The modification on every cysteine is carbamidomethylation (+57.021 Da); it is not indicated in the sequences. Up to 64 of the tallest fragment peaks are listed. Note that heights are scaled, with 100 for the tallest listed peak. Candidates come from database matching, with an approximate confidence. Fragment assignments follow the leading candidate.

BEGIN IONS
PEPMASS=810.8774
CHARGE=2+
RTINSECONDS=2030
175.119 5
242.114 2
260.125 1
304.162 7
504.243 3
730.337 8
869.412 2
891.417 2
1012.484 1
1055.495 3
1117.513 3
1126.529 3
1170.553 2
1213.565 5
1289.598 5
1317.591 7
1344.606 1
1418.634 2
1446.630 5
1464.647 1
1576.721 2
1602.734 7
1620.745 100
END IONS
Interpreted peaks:
| m/z | ion |
|---|---|
| 175.12 | y1+ |
| 304.16 | y2+ |
| 504.24 | y4+ |
| 730.34 | y6+ |
| 260.13 | b3+ |
| 891.42 | b8+ |
| 1117.51 | b10+ |
| 1317.59 | b12+ |
| 1446.63 | b13+ |
| 869.41 | y7-NH3+ |
| 1055.50 | y8-NH3+ |
| 1126.53 | y9-NH3+ |
| 1213.57 | y10-NH3+ |
| 1344.61 | y11-NH3+ |
| 242.11 | b3-H2O+ |
| 1289.60 | a12+ |
| 1418.63 | a13+ |
| 1620.75 | prec+ |
Best candidate: ASTMSAWRPEAEER
Match confidence: strong
Alternatives: none found
Molecular formula: C67H105N21O24S
Theoretical neutral mass: 1619.7362 Da
Intensity explained: 92%
Protein: Trigger factor (tig, A0AAE6M8H5)
Protein positions: 357-370
Measured neutral mass: 1619.740 Da
Residues whose order the peaks leave open: A1-T3, M4-R8, P9-E10, A11-E12

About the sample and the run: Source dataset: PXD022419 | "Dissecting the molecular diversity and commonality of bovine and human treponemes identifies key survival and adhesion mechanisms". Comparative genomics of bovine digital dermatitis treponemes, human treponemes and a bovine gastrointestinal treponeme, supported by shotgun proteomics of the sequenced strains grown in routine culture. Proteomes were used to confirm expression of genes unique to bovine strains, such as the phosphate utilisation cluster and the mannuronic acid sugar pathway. Sample conditions: organism: Treponema phagedenis; material: cell pellet. The proteins had been digested by trypsin. For these measurements the instrument was Q Exactive.